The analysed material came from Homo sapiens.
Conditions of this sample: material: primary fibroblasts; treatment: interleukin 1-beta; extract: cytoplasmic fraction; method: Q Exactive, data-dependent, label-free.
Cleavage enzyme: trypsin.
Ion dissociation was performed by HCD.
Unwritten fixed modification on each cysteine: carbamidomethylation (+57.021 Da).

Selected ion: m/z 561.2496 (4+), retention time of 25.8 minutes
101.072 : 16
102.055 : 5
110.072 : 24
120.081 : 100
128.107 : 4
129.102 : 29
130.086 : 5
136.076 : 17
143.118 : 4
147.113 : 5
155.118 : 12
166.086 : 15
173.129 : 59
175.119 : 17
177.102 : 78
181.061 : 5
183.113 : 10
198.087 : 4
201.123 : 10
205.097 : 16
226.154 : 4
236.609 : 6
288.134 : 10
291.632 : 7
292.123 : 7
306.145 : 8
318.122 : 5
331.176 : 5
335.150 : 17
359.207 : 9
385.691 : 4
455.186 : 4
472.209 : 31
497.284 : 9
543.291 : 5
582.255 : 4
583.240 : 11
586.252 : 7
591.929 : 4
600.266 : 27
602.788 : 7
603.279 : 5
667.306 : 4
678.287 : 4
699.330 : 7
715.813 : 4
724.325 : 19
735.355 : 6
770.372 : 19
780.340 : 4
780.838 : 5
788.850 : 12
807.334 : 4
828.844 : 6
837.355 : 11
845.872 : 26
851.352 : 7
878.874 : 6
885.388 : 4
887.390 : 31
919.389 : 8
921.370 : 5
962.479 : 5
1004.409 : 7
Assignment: GFTVM(ox)NENERYDAVQHCR
Confidence: 0.99
Runners-up: none in contention
PTMs: oxidation on M5
Theoretical neutral mass: 2240.9691 Da
Precursor mass error: +0.1 ppm
Matched intensity: 77%
Cleavages seen: 14 of 17
Organism: Homo sapiens
Measured neutral mass: 2240.969 Da
Peaks accounted for: 101.072 = imm Q; 102.055 = imm E; 110.072 = imm H; 120.081 = imm F; 136.076 = imm Y; 173.129 = int TV-CO; 175.119 = y1+; 177.102 = a2+; 183.113 = int TV-H2O; 201.123 = int TV; 205.097 = b2+; 236.609 = y3++; 288.134 = b3-H2O+; 292.123 = y4-NH3++; 306.145 = b3+; 318.122 = y2-NH3+; 335.150 = y2+; 385.691 = y6++; 455.186 = y3-NH3+; 472.209 = y3+; 582.255 = y4-H2O+; 583.240 = y4-NH3+; 600.266 = y4+; 602.788 = y9++; 667.306 = y10++; 699.330 = y5+; 715.813 = y11-NH3++; 724.325 = y11++; 770.372 = y6+; 780.340 = y12-NH3++; 780.838 = y12-NH3++ isotope; 788.850 = y12++; 837.355 = y13-NH3++; 845.872 = y13++; 887.390 = y14-CH4SO++; 919.389 = y14++